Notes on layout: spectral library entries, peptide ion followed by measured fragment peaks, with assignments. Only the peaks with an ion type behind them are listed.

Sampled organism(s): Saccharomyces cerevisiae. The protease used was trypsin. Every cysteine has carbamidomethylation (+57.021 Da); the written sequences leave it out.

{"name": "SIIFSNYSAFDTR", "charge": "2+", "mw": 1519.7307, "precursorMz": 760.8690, "peakList": [[276.1677, 0.11, "y2+"], [314.2046, 0.43, "b3+"], [391.1898, 0.13, "y3+"], [433.2748, 0.22, "a4+"], [435.1825, 0.05, "internal AFDT"], [452.1774, 0.04, "internal SNYS"], [461.2736, 0.23, "b4+"], [530.7347, 0.05, "y9++"], [538.2586, 0.20, "y4+"], [548.3096, 0.07, "b5+"], [595.7550, 0.10, "y10-NH3++"], [604.2672, 0.19, "y10++"], [609.2970, 0.36, "y5+"], [644.3354, 0.09, "b6-H2O+"], [662.3495, 0.12, "b6+"], [696.3262, 1.00, "y6+"], [825.4129, 0.19, "b7+"], [859.3893, 0.49, "y7+"], [973.4352, 0.33, "y8+"], [1060.4646, 0.50, "y9+"], [1207.5370, 0.11, "y10+"], [1302.5981, 0.47, "y11-H2O+"], [1320.6212, 0.49, "y11+"]]}
Certainty: near certain, 99%

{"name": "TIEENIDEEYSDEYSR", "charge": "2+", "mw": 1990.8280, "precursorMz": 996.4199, "peakList": [[262.1504, 0.03, "y2+"], [344.1809, 0.05, "b3+"], [373.1344, 0.02, "internal EEN"], [425.2126, 0.04, "y3+"], [473.2227, 0.07, "b4+"], [486.2139, 0.02, "internal IEEN"], [554.2525, 0.03, "y4+"], [570.2390, 0.03, "b5-NH3+"], [587.2644, 0.10, "b5+"], [669.2773, 0.05, "y5+"], [672.3475, 0.03, "a6+"], [700.3483, 0.13, "b6+"], [756.3126, 0.10, "y6+"], [760.3042, 0.02, "y12++"], [815.3697, 0.03, "b7+"], [919.3768, 0.09, "y7+"], [926.4036, 0.01, "b8-H2O+"], [1048.4207, 0.04, "y8+"], [1073.4629, 0.02, "b9+"], [1177.4675, 0.03, "y9+"], [1292.4865, 0.02, "y10+"], [1648.6625, 0.02, "y13+"], [1759.6849, 0.02, "y14-H2O+"], [1777.6996, 0.15, "y14+"], [1890.7925, 0.01, "y15+"], [1991.8320, 1.00, "p+"]]}
Certainty: near certain, 99%

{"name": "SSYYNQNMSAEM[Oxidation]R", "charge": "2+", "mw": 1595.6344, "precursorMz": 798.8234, "peakList": [[322.1574, 0.25, "y2+"], [483.1815, 0.18, "b4-H2O+"], [501.1996, 0.13, "b4+"], [522.2228, 0.14, "y4+"], [598.1933, 0.21, "b5-NH3+"], [711.7980, 0.45, "y11++"], [789.8398, 0.20, "p-H2O++"], [854.3512, 0.06, "y7+"], [1259.5039, 0.07, "y10+"], [1596.6410, 1.00, "p+"]]}
Certainty: very likely, 95%
Also possible: SSYYNQNM[Oxidation]SAEMR: long shot, 5%

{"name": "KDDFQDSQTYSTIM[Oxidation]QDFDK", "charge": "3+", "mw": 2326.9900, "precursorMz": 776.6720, "peakList": [[366.6479, 0.05, "b6-NH3++"], [409.2095, 0.06, "y3+"], [506.2271, 0.05, "b4+"], [524.2183, 0.17, "b9-H2O++"], [524.2350, 0.15, "y4+"], [524.7227, 0.24, "b9-NH3++"], [533.2295, 0.30, "b9++"], [605.7565, 0.26, "b10-H2O++"], [649.7692, 0.12, "b11-NH3++"], [652.2883, 0.16, "y5+"], [708.7879, 0.15, "b12++"], [746.8347, 0.07, "y12++"], [749.3104, 0.10, "b6+"], [799.3235, 0.65, "y6+"], [836.3407, 0.08, "b7+"], [903.3954, 0.09, "y15-NH3++"], [946.3911, 0.13, "b8-H2O+"], [949.4527, 0.05, "y8-CH4SO+"], [964.3914, 0.09, "b8+"], [1013.4641, 0.13, "y8+"], [1065.4536, 0.15, "b9+"], [1100.4910, 0.60, "y9+"], [1200.5061, 0.17, "a10+"], [1228.5089, 0.39, "b10+"], [1263.5563, 0.32, "y10+"], [1315.5381, 0.44, "b11+"], [1364.5872, 0.29, "y11+"], [1398.5780, 0.36, "b12-H2O+"], [1511.6555, 0.29, "b13-H2O+"], [1676.7030, 0.23, "b14+"], [1822.8087, 0.37, "y15+"], [2181.8965, 0.11, "b18+"], [2327.9954, 1.00, "p+"]]}
Certainty: near certain, 99%

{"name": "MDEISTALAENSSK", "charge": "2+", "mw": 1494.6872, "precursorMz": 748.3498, "peakList": [[247.0756, 0.12, "b2+"], [348.1194, 0.07, "a3+"], [358.1591, 0.08, "internal DEI"], [376.1157, 1.00, "b3+"], [435.2177, 0.14, "y4+"], [461.2050, 0.14, "a4+"], [471.1887, 0.04, "b4-H2O+"], [489.1999, 0.28, "b4+"], [548.2422, 0.09, "a5+"], [564.2642, 0.16, "y5+"], [576.2299, 0.23, "b5+"], [625.3080, 0.07, "y12++"], [625.8021, 0.04, "y12++ isotope"], [625.8179, 0.04, "y12++ isotope"], [635.2962, 0.52, "y6+"], [659.2718, 0.20, "b6-H2O+"], [673.8151, 0.10, "y13-H2O++"], [739.3393, 0.07, "p-H2O++"], [819.4168, 0.35, "y8+"], [861.4006, 0.07, "b8+"], [920.4642, 0.44, "y9+"], [1007.4987, 0.92, "y10+"]]}
Certainty: near certain, 99%